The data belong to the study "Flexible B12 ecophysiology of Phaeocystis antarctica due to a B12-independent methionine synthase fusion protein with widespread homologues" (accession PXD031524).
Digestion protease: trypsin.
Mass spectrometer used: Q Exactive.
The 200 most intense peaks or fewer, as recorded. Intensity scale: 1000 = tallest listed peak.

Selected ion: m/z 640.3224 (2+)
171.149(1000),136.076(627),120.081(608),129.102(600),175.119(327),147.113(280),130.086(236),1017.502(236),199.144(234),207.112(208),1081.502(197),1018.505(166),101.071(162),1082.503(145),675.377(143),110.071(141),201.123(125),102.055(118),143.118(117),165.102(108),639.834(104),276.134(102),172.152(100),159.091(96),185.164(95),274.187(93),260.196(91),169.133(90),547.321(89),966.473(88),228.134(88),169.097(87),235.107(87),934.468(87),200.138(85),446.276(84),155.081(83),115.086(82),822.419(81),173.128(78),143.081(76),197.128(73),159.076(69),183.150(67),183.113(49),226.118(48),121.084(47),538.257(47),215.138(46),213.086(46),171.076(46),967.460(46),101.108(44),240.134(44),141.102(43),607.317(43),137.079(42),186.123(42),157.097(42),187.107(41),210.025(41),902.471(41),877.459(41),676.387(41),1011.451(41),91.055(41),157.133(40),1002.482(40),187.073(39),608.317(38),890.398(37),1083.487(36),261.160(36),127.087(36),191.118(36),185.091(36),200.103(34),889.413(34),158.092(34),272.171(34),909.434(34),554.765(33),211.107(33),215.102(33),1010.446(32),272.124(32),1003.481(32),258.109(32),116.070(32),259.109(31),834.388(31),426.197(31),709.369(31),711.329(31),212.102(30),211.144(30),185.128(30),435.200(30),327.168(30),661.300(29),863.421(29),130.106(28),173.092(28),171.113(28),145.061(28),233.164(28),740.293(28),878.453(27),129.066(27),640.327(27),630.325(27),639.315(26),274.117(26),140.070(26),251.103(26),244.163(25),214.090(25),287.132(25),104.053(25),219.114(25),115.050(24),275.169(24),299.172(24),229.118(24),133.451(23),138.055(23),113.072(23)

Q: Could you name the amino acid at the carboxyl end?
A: K, lysine.

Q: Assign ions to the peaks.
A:
  101.108 imm K
  104.053 imm M
  129.102 y1-H2O
  130.086 y1-NH3
  130.106 y1-H2O isotope
  147.113 y1
  159.091 imm W
  171.149 a2
  172.152 a2 isotope
  199.144 b2
  260.196 y2
  272.124 int(VDG)
  446.276 y3
  547.321 y4
  608.317 p-CH4SO²⁺
  675.377 y6
  822.419 y7
  902.471 y9-CH4SO
  909.434 y8
  966.473 y9
  1017.502 y10-CH4SO
  1018.505 y10-CH4SO isotope
  1081.502 y10
  1082.503 y10 isotope

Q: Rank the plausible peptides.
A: VVDGSM[Oxidation]GATWLK (0.99)

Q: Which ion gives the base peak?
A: m/z: 171.149 | Ion: a2 | Description: the first 2 residues (VV), charge 1+, minus CO

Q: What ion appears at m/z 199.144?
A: The annotation at m/z 199.144 is b2, which stands for the first 2 residues (VV), charge 1+.

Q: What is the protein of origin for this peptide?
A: Acetyltransferase component of pyruvate dehydrogenase complex (PANT1444_LOCUS9103, A0A7S0EIA6), residues 409 to 420.